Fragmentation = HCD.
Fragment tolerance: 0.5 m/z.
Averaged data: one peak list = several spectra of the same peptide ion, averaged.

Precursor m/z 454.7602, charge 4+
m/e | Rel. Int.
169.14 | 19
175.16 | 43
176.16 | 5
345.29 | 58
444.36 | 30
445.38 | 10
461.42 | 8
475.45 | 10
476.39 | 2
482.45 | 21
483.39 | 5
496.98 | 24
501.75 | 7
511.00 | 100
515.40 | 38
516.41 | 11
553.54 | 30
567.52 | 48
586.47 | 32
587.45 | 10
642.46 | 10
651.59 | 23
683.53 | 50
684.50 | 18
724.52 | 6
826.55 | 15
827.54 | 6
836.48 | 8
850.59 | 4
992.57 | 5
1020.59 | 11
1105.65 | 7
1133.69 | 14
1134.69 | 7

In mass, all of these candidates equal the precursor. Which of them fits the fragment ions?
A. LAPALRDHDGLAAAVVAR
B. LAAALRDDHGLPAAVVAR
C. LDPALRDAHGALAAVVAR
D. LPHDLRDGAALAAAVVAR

Which one? B, LAAALRDDHGLPAAVVAR. How many b and y ions match? 7 for A, 16 for B, 8 for C and 6 for D.

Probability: 99%
Peak annotations: 175.16 is y1 | 345.29 is y3 | 444.36 is y4 | 515.40 is y5 | 586.47 is y6 | 683.53 is y7 | 1105.65 is y11 | 553.54 is y11²⁺ | 826.55 is b8 | 482.45 is b9²⁺ | 1020.59 is b10 | 511.00 is b10²⁺ | 1133.69 is b11 | 567.52 is b11²⁺ | 651.59 is b13²⁺ | 836.48 is y9-NH3 | 501.75 is b10-H2O²⁺ | 642.46 is b13-H2O²⁺ | 992.57 is a10 | 445.38 is y4 isotope | 516.41 is y5 isotope | 587.45 is y6 isotope | 684.50 is y7 isotope | 827.54 is b8 isotope | 1134.69 is b11 isotope